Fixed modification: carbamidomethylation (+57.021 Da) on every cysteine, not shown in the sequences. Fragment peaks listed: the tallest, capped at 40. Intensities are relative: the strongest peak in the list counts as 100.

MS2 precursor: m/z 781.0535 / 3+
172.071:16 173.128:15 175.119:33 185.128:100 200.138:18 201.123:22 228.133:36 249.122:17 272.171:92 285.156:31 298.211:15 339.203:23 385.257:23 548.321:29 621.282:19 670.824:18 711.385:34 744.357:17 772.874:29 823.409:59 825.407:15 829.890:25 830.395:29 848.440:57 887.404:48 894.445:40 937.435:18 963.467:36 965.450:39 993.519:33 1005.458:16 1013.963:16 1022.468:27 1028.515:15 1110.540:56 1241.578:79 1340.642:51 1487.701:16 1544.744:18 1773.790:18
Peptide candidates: {"IALNGVDNGFVMFDHYYIPR": "99%"}
Modifications: none
Calculated monoisotopic mass: 2340.1361 Da
Precursor mass error: +1.1 ppm
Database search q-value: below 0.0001
Measured neutral mass: 2340.139 Da
Assigned peaks: 172.071 -> int(NG), 175.119 -> y1+, 185.128 -> b2+, 200.138 -> int(LN-CO), 228.133 -> int(LN), 272.171 -> y2+, 285.156 -> int(LNG), 298.211 -> b3+, 385.257 -> y3+, 548.321 -> y4+, 621.282 -> y9++, 670.824 -> y10++, 711.385 -> y5+, 744.357 -> y11++, 772.874 -> y12++, 829.890 -> y13++, 830.395 -> y13++ 13C, 848.440 -> y6+, 887.404 -> y14++, 963.467 -> y7+, 965.450 -> y16++, 1013.963 -> y17-NH3++, 1022.468 -> y17++, 1110.540 -> y8+, 1241.578 -> y9+, 1340.642 -> y10+, 1487.701 -> y11+, 1544.744 -> y12+, 1773.790 -> y14+

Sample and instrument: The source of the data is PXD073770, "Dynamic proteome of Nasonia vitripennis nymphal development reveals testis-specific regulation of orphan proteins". Origin (species): Nasonia vitripennis. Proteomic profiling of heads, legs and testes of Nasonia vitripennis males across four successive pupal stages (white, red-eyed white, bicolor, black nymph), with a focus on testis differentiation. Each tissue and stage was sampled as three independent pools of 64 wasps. Proteolytic enzyme: trypsin. Measurements were performed with Q Exactive HF as the instrument.